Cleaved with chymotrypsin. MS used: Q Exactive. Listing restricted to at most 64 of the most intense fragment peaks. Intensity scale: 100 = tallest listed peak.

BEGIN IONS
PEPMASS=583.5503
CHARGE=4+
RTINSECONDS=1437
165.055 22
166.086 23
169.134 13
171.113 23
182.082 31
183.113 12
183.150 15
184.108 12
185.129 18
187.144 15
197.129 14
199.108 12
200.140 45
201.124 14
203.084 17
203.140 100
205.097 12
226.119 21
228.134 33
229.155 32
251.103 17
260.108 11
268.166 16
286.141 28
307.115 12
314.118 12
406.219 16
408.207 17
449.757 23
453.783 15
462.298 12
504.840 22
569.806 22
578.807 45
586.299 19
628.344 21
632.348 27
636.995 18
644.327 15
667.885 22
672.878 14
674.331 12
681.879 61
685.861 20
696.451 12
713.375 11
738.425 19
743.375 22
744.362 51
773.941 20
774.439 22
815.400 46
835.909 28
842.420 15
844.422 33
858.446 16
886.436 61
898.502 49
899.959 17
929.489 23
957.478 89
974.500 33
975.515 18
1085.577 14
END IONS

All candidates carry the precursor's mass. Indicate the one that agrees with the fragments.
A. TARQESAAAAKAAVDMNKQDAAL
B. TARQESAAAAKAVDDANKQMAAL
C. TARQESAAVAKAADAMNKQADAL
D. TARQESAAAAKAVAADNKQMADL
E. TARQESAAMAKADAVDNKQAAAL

The peptide is TARQESAAAAKAVDDANKQMAAL (B).

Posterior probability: 99%
Interpreted peaks: 185.129 [y2-18], 203.140 [y2], 286.141 [int(AVD)], 408.207 [b8^2], 569.806 [b12-18^2], 578.807 [b12^2], 586.299 [b5], 628.344 [b13^2], 685.861 [b14^2], 743.375 [b15^2], 744.362 [b7], 815.400 [b8], 835.909 [b17^2], 858.446 [a9], 886.436 [b9], 899.959 [b18^2], 929.489 [a10], 957.478 [b10], 1085.577 [b11]